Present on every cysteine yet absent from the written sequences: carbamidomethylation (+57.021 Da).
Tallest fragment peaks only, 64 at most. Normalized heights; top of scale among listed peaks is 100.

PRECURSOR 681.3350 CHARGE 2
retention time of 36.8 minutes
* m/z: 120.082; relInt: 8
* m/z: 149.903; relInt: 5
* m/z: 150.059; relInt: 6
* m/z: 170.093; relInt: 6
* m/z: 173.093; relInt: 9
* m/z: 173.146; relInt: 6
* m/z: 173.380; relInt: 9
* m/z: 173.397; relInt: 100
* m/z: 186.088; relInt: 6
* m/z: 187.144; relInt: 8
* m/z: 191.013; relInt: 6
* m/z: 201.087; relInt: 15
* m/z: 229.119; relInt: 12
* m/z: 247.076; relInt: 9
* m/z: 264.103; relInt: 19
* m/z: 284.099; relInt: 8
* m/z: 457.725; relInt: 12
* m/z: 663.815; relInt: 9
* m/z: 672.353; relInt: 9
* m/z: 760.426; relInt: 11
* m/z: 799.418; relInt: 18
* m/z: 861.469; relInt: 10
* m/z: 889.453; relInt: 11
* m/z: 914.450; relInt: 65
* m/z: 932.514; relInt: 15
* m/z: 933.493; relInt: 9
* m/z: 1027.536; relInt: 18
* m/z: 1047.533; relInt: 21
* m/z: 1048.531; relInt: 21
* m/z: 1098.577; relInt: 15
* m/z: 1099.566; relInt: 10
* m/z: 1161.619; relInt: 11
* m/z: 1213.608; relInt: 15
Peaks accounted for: {"150.06": "y1", "229.12": "b2", "247.08": "y2-NH3", "264.10": "y2", "457.73": "b8 2+", "799.42": "b7", "914.45": "b8", "1027.54": "b9", "1098.58": "b10"}
Candidate peptides:
1) LDLKDDVDLANM (99%)
PTMs: none | Formula: C57H96N14O22S | Theoretical neutral mass: 1360.6544 Da | Bond coverage: 6 of 11 | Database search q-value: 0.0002 | From protein: Phage tail sheath protein (FEAC_28460, A0A0D8FR14) | Position in protein: 187-198 | Protein's organism: Ferrimicrobium acidiphilum | Precursor neutral mass: 1360.655 Da | Peptide ends: one end was not made by the enzyme

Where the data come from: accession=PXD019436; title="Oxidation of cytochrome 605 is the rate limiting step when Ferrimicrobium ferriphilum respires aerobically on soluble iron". The analysed material came from Ferrimicrobium acidiphilum DSM 19497. The sample: run type: fraction series; strain: DSM 19497; material: cells; fraction: basic reverse phase fraction 06. The proteins were cleaved with trypsin. The fragmentation method was HCD, and the measurements were made on Orbitrap Fusion.